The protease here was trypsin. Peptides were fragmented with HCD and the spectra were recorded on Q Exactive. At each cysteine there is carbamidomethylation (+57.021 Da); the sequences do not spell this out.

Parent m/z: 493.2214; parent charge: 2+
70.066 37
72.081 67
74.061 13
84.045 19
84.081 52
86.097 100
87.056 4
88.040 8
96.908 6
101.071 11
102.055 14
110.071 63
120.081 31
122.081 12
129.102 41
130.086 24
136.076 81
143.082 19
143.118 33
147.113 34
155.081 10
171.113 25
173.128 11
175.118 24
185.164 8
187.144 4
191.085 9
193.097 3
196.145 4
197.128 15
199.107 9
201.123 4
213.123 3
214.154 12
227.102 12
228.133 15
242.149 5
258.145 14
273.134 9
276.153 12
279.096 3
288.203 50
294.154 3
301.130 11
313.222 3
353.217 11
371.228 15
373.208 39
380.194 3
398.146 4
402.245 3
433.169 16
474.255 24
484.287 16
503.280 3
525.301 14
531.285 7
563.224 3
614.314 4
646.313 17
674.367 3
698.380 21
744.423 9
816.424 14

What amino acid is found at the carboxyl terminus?
Lysine, symbol K.

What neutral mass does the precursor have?
From (m/z − 1.00728) × 2 we get 984.428 Da.

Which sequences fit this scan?
HYDFFEK, probability 0.90

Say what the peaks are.
84.05 is imm. E-H2O; 84.08 is imm. K-NH3; 88.04 is imm. D; 102.06 is imm. E; 110.07 is imm. H; 120.08 is imm. F; 129.10 is y1-H2O+; 130.09 is y1-NH3+; 136.08 is imm. Y; 147.11 is y1+; 258.15 is y2-H2O+; 273.13 is a2+; 276.15 is y2+; 301.13 is b2+; 398.15 is b3-H2O+; 563.22 is b4+

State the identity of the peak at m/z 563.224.
m/z 563.224 represents b4+, namely the first 4 residues (HYDF), charge 1+.

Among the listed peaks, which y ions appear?
y1 and y2.

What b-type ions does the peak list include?
b2 and b4.